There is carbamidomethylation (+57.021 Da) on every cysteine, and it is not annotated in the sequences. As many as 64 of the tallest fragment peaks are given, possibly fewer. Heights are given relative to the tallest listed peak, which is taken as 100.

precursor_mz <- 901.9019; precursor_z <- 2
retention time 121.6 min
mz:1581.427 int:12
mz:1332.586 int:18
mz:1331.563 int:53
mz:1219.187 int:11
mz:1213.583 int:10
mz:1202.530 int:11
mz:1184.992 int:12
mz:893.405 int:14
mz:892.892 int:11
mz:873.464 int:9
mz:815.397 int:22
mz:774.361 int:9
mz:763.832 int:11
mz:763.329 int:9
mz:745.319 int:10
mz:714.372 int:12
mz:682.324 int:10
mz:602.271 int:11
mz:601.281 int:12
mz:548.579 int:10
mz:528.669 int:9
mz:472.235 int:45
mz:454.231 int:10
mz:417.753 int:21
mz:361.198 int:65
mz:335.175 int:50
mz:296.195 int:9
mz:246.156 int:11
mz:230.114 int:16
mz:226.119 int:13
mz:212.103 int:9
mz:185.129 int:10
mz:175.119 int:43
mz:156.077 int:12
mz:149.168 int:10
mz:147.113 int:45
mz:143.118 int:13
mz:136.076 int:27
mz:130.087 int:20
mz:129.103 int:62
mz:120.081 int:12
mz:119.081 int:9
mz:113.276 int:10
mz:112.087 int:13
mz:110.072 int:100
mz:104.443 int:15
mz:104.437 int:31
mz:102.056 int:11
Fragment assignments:
- 102.056: imm. E
- 110.072: imm. H
- 112.087: imm. R-NH3
- 120.081: imm. F
- 129.103: y1-H2O
- 130.087: y1-NH3
- 147.113: y1
- 335.175: y3
- 361.198: int RFG
- 472.235: y4
- 601.281: y5
- 714.372: y6
- 763.329: b13(2+)
- 763.832: b13(2+) iso1
- 815.397: y7
- 892.892: precursor-H2O(2+)
- 893.405: precursor-NH3(2+)
- 1202.530: b10
- 1331.563: b11
Best candidate: [Gln->pyro-Glu]-QEEERFGETLEHGMK
P(correct): 0.99
Other contenders: n/a
Theoretical neutral mass: 1801.7941 Da
Mass error: -2.7 ppm
Share of listed intensity explained: 59%
Cleavages seen: 7 of 14
Protein: Alanine--tRNA ligase (alaS, Q7WHL6)
Protein positions: 358-372

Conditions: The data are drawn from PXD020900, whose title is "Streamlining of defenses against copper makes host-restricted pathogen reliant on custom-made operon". The analysed material came from Bordetella bronchiseptica. The study examines how Bordetella species cope with copper excess. Bacteria grown in Stainer-Scholte medium with or without 2 mM CuSO4 were analysed by shotgun proteomics of soluble and insoluble fractions to find copper-induced proteins. The digestion used trypsin. The instrument in this experiment was Q Exactive.